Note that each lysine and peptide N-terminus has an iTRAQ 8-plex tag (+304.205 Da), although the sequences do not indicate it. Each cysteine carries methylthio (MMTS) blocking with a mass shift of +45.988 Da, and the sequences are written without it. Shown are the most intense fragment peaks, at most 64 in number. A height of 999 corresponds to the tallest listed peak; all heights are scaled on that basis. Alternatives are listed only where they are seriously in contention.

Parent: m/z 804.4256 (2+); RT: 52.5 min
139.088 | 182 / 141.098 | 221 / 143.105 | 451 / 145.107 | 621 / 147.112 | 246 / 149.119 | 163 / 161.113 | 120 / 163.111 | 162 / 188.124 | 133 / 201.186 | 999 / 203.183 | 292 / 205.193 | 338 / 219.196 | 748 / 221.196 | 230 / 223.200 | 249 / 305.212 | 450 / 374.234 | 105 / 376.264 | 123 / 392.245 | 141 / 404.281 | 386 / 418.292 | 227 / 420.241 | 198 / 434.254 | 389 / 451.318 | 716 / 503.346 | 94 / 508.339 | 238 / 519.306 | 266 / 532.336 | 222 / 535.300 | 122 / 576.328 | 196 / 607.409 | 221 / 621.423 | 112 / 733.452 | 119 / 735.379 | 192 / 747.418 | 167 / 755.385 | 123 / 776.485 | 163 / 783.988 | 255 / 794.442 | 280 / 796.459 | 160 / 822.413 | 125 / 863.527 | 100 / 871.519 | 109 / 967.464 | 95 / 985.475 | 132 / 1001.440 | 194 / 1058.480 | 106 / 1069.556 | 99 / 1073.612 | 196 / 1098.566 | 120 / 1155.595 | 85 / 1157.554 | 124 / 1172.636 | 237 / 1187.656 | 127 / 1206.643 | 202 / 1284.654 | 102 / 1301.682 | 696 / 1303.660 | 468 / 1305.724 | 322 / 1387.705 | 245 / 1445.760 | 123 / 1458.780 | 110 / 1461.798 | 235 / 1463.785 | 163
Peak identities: 451.318 y1; 607.409 y3; 1069.556 y7; 392.245 b1; 755.385 b4; 1001.440 b6; 1058.480 b7; 1157.554 b8; 305.212 cleaved tag
Proposed peptides: {"SFSEMDGVK": 0.90}
PTMs: only the fixed ones
Neutral mass: 1606.837 Da
Residues whose order the peaks leave open: S3-E4, M5-D6
Probable co-eluting peptide: ETAESYLGK (2+, m/z 803.45): 508.339 y2; 535.300 b2; 621.423 y3; 735.379 b4; 822.413 b5; 871.519 y5; 985.475 b6; 1098.566 b7

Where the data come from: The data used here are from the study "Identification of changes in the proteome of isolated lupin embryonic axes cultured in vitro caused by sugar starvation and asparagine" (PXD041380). Species in the dataset: Lupinus albus and Lupinus mutabilis. The sample: material: embryonic axes; time: 96 h in vitro culture; medium: Heller medium. Enzymatic digestion was performed using trypsin. MS used: Q Exactive.